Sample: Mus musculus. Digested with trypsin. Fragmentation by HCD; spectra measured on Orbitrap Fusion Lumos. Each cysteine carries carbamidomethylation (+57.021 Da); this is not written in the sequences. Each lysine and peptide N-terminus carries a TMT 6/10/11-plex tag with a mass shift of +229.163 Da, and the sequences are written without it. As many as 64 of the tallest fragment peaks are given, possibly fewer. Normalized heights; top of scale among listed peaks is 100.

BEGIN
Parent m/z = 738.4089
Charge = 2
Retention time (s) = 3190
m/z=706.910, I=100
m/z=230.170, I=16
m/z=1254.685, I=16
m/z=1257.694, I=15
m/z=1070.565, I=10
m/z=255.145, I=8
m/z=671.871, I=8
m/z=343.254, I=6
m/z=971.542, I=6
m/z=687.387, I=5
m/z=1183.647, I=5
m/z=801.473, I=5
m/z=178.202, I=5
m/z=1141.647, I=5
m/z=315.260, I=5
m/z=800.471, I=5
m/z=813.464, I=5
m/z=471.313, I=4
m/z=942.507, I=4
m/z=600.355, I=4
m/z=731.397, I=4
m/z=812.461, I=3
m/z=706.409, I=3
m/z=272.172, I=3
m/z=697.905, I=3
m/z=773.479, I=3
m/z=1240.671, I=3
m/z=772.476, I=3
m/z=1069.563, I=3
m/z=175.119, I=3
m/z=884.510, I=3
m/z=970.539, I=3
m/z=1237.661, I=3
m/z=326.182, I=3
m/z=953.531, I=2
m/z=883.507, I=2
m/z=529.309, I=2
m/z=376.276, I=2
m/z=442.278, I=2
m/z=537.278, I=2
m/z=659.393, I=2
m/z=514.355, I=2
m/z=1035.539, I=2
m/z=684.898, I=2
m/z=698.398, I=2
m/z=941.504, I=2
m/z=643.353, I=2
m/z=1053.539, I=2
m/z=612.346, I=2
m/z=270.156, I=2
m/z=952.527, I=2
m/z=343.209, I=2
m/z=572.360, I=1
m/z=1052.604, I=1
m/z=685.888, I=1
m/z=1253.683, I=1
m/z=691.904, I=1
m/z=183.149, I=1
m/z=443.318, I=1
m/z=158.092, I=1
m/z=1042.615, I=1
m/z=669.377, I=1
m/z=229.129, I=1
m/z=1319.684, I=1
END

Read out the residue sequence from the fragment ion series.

With m/z 738.4089 and charge 2+, the precursor has a neutral mass of 1474.803 Da.

y ladder, read from the C-terminal end, beginning with water plus a proton (19.018):
y1 175.119: +156.101 = R
y2 272.172: +97.053 = P
y3 343.209: +71.037 = A
y4 442.278: +99.069 = V
y5 529.309: +87.031 = S
From the last y ion up to MH+: 946.50 = a gap, left open

Stepping through the b ions from the N-terminus, beginning from a proton (1.007):
b1 343.254: +342.247 = L/I with the terminal +229.16
b2 471.313: +128.059 = Q
b3 600.355: +129.042 = E
b4 687.387: +87.032 = S
b5 800.471: +113.084 = L/I

Joining the ladders at b 800.471 and y 529.309: 147.04 = M(+15.99)

The spectrum matches LQESLM(ox)SVAPR, whose calculated mass is 1474.802 Da. The ladders do not distinguish L from I.

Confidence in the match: high, 99%
Fragment annotation: y1-NH3 (158.092) | y1 (175.119) | tag ion (230.170) | y2-NH3 (255.145) | y2 (272.172) | a1 (315.260) | y3-NH3 (326.182) | y3 (343.209) | b1 (343.254) | y4 (442.278) | a2 (443.318) | b2 (471.313) | y5 (529.309) | a3 (572.360) | b3 (600.355) | y6-CH4SO (612.346) | a4 (659.393) | b4-H2O (669.377) | b4 (687.387) | precursor-CH4SO++ (706.409) | a5 (772.476) | b5 (800.471) | y8-CH4SO (812.461) | b6-CH4SO (883.507) | b6-CH4SO M+1 (884.510) | y9-CH4SO (941.504) | b7-CH4SO (970.539) | y10-CH4SO (1069.563)